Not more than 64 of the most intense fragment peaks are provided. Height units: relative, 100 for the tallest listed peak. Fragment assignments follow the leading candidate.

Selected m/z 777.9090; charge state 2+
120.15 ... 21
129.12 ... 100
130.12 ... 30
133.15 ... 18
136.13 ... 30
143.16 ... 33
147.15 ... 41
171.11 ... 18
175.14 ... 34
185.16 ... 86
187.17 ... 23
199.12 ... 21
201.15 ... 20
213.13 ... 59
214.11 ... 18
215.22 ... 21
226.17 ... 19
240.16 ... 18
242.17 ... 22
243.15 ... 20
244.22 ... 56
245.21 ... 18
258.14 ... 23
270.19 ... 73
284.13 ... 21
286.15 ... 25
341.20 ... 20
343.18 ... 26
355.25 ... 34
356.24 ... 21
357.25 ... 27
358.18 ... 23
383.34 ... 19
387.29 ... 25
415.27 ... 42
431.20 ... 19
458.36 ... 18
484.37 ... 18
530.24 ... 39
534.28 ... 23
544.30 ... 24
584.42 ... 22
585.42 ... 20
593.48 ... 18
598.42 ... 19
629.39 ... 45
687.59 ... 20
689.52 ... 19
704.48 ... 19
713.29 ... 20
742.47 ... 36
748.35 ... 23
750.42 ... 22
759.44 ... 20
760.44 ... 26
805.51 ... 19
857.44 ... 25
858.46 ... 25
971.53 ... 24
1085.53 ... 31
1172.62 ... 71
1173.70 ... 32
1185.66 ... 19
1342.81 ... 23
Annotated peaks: 129.12 y1-H2O; 147.15 y1; 185.16 a2; 213.13 b2; 226.17 y2-H2O; 242.17 a3; 244.22 y2; 270.19 b3; 341.20 y3-NH3; 383.34 b4; 415.27 y4; 530.24 y5; 584.42 b6; 629.39 y6; 742.47 y7; 857.44 y8; 971.53 y9; 1085.53 y10; 1172.62 y11; 1173.70 y11 13C; 1342.81 y13
Suggested sequence: LVGISNNDIVDGNPK (99%)
Modified residues: none; Molecular formula: C66H111N19O24; Calculated mass: 1553.8049 Da; Mass error: -1.0 ppm; Order taken from the database: L1-V2, G12-N13

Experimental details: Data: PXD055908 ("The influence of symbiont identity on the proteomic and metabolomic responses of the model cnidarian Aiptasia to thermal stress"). Species sampled: Exaiptasia diaphana. Conditions of this sample: material: host tissue fraction (symbionts removed). Cleaved with trypsin. Acquired on Orbitrap Fusion Lumos with HCD. Expect fragment mass errors of up to 0.5 m/z.